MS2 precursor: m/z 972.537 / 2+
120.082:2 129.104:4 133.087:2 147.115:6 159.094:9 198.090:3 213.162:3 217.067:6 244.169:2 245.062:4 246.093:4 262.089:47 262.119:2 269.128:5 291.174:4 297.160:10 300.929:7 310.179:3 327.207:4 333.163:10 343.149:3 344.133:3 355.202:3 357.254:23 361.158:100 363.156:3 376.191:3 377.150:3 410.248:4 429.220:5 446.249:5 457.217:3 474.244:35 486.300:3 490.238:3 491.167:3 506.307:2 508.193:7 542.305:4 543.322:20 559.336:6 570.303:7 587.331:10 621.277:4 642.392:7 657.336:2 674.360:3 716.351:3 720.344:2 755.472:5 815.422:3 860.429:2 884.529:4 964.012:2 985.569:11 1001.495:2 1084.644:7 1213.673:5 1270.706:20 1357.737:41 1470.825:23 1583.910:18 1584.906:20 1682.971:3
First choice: M[Oxidation]NVLLSGEVTELVGEPLK (confidence 99%)
Molecular formula: C85H146N20O29S; Monoisotopic mass: 1943.0285 Da; Bond coverage: 14 of 17; Neutral mass: 1943.059 Da; Stretches of unproven order: M1-N2, T10-E11, P16-L17
Fragment annotation: 129.104 is y1-H2O, 147.115 is y1, 198.090 is b2-CH4SO, 213.162 is int VL, 245.062 is b2-NH3, 262.089 is b2, 297.160 is b3-CH4SO, 327.207 is int NVL, 333.163 is a3, 343.149 is b3-H2O, 344.133 is b3-NH3, 357.254 is y3, 361.158 is b3, 410.248 is b4-CH4SO, 446.249 is a4, 457.217 is b4-NH3, 474.244 is b4, 486.300 is y4, 543.322 is y5, 559.336 is a5, 570.303 is b5-NH3, 587.331 is b5, 642.392 is y6, 657.336 is b6-NH3, 674.360 is b6, 755.472 is y7, 860.429 is b8, 964.012 is precursor-NH3^2, 985.569 is y9, 1084.644 is y10, 1213.673 is y11, 1270.706 is y12, 1357.737 is y13, 1470.825 is y14, 1583.910 is y15, 1584.906 is y15 M+1, 1682.971 is y16

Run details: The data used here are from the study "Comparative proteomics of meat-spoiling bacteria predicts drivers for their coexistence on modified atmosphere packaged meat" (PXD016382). Conditions of this sample: material: bacterial cells; medium: meat simulation medium; time: exponential growth phase. The sample was digested using trypsin. Precursors were fragmented using HCD; instrument: Q Exactive HF-X.